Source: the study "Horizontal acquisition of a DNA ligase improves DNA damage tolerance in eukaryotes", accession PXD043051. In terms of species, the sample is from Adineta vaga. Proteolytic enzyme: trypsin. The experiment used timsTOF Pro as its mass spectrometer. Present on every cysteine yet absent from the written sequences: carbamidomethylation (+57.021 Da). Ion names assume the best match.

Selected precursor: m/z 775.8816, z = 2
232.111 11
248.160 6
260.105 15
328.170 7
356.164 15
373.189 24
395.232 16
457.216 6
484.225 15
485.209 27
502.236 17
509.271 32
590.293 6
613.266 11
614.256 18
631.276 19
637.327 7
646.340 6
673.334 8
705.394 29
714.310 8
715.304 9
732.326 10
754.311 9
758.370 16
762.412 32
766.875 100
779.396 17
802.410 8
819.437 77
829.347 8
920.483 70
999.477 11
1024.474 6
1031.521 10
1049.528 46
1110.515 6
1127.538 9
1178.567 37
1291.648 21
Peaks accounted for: [(248.160, "y2 +TK"), (395.232, "y3 +F"), (509.271, "y4 +N"), (705.394, "y6 +PV"), (762.412, "y7 +G"), (819.437, "y8 +G"), (920.483, "y9 +T"), (1049.528, "y10 +E"), (1178.567, "y11 +E"), (1291.648, "y12 +L"), (646.340, "y12^2"), (260.105, "b2 +QM"), (373.189, "b3 +L"), (502.236, "b4 +E"), (631.276, "b5 +E"), (732.326, "b6 +T"), (802.410, "y8-NH3"), (1031.521, "y10-H2O"), (637.327, "y12-H2O^2"), (356.164, "b3-NH3"), (484.225, "b4-H2O"), (485.209, "b4-NH3"), (613.266, "b5-H2O"), (614.256, "b5-NH3"), (714.310, "b6-H2O"), (715.304, "b6-NH3"), (829.347, "b8-NH3"), (1024.474, "b10-H2O"), (232.111, "a2"), (766.875, "precursor-H2O^2")]
Interpretation: QMLEETGGPVNFTK (99%)
Modified residues: none
Monoisotopic mass: 1549.7446 Da
Precursor mass error: +2.6 ppm
Intensity explained: 88%
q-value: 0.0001
Precursor neutral mass: 1549.749 Da
Stretches of unproven order: Q1-M2, P9-V10, T13-K14